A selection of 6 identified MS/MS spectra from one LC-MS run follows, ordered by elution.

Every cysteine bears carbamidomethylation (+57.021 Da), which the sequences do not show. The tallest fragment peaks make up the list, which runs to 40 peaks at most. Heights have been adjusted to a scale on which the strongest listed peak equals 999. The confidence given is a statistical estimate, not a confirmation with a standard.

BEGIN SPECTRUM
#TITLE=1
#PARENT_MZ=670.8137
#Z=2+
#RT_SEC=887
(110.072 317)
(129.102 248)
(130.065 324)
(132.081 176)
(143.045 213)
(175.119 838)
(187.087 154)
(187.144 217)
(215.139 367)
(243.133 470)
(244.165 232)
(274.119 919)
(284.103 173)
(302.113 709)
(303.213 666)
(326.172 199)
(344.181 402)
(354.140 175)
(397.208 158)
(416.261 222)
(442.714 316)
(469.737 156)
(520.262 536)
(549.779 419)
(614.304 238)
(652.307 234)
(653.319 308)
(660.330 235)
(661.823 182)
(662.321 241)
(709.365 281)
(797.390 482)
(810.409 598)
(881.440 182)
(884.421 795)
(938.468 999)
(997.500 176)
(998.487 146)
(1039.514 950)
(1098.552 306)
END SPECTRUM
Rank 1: DWTGATYQDKR
Reliability: almost certain, 99%
Precursor mass error: -2.1 ppm
Assignments: y1+ = 175.119; y2+ = 303.213; y5+ = 709.365; y6+ = 810.409; y7+ = 881.440; y8+ = 938.468; y8++ = 469.737; y9+ = 1039.514; y9++ = 520.262; b2+ = 302.113; b2-H2O+ = 284.103; a2+ = 274.119

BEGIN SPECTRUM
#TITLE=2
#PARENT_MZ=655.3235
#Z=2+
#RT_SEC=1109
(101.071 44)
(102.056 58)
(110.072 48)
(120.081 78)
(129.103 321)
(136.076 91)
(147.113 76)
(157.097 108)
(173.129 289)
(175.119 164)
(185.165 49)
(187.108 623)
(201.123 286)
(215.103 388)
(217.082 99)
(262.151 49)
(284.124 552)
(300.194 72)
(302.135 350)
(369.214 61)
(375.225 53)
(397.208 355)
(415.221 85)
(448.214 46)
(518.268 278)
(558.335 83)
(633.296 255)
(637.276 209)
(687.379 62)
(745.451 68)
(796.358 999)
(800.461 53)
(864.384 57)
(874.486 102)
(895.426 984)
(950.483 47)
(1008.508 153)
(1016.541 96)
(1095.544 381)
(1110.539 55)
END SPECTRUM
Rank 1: DVSIVYDQQSR
Reliability: almost certain, 99%
Precursor mass error: +1.1 ppm
Assignments: y1+ = 175.119; y2+ = 262.151; y4+ = 518.268; y5+ = 633.296; y6+ = 796.358; y7+ = 895.426; y7++ = 448.214; y8+ = 1008.508; y9+ = 1095.544; b2+ = 215.103; b3+ = 302.135; b4+ = 415.221; b3-H2O+ = 284.124; b4-H2O+ = 397.208; a2+ = 187.108; internal SI-CO = 173.129; internal SI = 201.123; internal VSI = 300.194; imm(Q) = 101.071; imm(Y) = 136.076

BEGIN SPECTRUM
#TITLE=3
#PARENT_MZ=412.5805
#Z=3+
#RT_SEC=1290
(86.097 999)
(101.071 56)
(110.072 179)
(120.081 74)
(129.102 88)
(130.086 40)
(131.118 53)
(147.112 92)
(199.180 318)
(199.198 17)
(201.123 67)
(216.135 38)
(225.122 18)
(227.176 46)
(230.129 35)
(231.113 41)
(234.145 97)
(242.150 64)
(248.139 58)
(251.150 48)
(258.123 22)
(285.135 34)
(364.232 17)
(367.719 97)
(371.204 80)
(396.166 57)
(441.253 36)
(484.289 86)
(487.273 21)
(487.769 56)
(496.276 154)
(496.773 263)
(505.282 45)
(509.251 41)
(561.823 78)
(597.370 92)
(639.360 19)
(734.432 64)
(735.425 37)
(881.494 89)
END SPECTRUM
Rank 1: LIQFHLLHSK
Reliability: almost certain, 99%
Precursor mass error: +0.8 ppm
Assignments: y1+ = 147.112; y2+ = 234.145; y3+ = 371.204; y4+ = 484.289; y5+ = 597.370; y6+ = 734.432; y6++ = 367.719; y7+ = 881.494; y7++ = 441.253; y8++ = 505.282; y9++ = 561.823; b2+ = 227.176; b5+ = 639.360; y1-H2O+ = 129.102; y1-NH3+ = 130.086; y2-H2O+ = 216.135; y8-H2O++ = 496.276; y8-NH3++ = 496.773; b6-NH3+ = 735.425; a2+ = 199.180; internal IQ = 242.150; internal HL = 251.150; internal FH = 285.135; internal HLL = 364.232; imm(L/I) = 86.097; imm(Q) = 101.071; imm(H) = 110.072; imm(F) = 120.081

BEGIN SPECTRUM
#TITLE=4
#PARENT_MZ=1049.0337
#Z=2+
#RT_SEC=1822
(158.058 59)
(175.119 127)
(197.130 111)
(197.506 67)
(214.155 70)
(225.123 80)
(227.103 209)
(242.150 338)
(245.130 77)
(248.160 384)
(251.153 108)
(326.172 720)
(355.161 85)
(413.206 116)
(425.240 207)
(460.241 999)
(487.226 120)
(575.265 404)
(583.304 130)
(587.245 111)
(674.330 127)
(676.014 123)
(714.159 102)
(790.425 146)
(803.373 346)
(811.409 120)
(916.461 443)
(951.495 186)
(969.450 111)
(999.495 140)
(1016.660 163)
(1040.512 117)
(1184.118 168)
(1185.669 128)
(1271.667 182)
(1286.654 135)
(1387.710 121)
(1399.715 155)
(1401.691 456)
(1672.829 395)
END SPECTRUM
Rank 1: VPEVSALDQEIIEVDPDTK
Reliability: almost certain, 99%
Precursor mass error: +0.2 ppm
Assignments: y2+ = 248.160; y4+ = 460.241; y5+ = 575.265; y6+ = 674.330; y7+ = 803.373; y8+ = 916.461; y11+ = 1286.654; y12+ = 1401.691; y15+ = 1672.829; y18++ = 999.495; b2+ = 197.130; b3+ = 326.172; b4+ = 425.240; b6+ = 583.304; b8+ = 811.409; p-NH3++ = 1040.512; internal PE = 227.103; internal PEVS = 413.206

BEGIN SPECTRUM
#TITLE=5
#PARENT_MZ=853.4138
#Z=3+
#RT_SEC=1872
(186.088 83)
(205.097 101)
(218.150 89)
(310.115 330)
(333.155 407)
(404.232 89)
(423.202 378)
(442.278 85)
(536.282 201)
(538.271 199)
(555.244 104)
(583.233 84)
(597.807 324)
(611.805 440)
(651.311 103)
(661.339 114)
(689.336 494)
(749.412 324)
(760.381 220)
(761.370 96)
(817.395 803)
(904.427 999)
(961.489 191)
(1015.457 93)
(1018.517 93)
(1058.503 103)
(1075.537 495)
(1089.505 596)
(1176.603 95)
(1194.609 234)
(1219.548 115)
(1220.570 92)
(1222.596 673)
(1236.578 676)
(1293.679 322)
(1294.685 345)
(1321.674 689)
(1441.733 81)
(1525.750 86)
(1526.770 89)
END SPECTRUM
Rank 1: FGQIFRPDNFVFGQSGAGNNWAK selected as M+1
Reliability: highly likely, 90%
Assignments: y2+ = 218.150; y3+ = 404.232; y6+ = 689.336; y7+ = 760.381; y8+ = 817.395; y9+ = 904.427; y11+ = 1089.505; y12+ = 1236.578; b2+ = 205.097; b3+ = 333.155; b6+ = 749.412; b8+ = 961.489; b9+ = 1075.537; b9++ = 538.271; b10+ = 1222.596; b10++ = 611.805; b11+ = 1321.674; b11++ = 661.339; b13+ = 1525.750; y10-NH3+ = 1015.457; y12-NH3+ = 1219.548; b9-NH3+ = 1058.503; a10+ = 1194.609; a11+ = 1293.679; internal GQ = 186.088; a11+ isotope = 1294.685

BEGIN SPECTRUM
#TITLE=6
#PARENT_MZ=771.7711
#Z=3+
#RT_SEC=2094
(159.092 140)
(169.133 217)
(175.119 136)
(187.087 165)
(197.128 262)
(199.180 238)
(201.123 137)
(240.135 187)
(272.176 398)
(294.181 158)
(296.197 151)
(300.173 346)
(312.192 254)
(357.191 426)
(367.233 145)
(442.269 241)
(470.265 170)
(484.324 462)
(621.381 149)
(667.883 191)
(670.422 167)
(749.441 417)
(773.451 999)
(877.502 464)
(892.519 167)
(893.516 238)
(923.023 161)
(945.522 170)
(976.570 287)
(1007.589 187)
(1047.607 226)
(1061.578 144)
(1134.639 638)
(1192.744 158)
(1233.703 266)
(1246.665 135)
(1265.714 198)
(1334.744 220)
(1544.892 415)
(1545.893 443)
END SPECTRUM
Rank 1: LWGLEGLPLTVSAVQGAHPVLR
Reliability: almost certain, 99%
Precursor mass error: -3.9 ppm
Assignments: y1+ = 175.119; y4+ = 484.324; y5+ = 621.381; y7+ = 749.441; y8+ = 877.502; y9+ = 976.570; y10+ = 1047.607; y11+ = 1134.639; y12+ = 1233.703; y13+ = 1334.744; y13++ = 667.883; y15+ = 1544.892; y20++ = 1007.589; b2+ = 300.173; b3+ = 357.191; b21-NH3++ = 1061.578; a2+ = 272.176; internal PV-CO = 169.133; internal PV = 197.128; internal TV = 201.123; internal PLT-H2O = 294.181; internal PLT = 312.192; imm(W) = 159.092; y15+ isotope = 1545.893

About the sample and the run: Sample organism: Homo sapiens. Experimental condition: run type: fraction series; strain: Hep3B; material: cells; health: hepatocellular carcinoma; method: Q Exactive, data-dependent LC-MS/MS; fraction: fraction 21. Ions fragmented via HCD.